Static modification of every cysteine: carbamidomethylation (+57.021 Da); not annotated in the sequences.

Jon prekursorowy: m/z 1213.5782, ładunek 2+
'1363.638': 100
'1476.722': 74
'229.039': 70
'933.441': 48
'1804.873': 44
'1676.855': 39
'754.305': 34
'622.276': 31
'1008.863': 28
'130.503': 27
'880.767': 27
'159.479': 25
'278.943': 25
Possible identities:
* TYEEVQSIISQQSGEAEICVR: 90%
PTMs: only the fixed ones | Theoretical neutral mass: 2425.1431 Da | Precursor mass error: -0.5 ppm | Explained intensity: 59% | Backbone bonds with an ion: 5 of 20 | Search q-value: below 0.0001 | Precursor neutral mass: 2425.142 Da | Order not shown by the fragments: T1-V5, S7-I8, S10-S13, G14-R21
Assignments: 1363.638 y12, 1476.722 y13, 933.441 y8, 1804.873 y16, 1676.855 y15, 622.276 b5

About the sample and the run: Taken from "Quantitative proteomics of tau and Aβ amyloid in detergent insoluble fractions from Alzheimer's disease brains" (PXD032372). This one is from Homo sapiens. The sample: material: frontal cortex; clinical group: Alzheimer's disease. Protease used: trypsin. The peptide ions were fragmented by HCD; the mass spectrometer was Orbitrap Eclipse.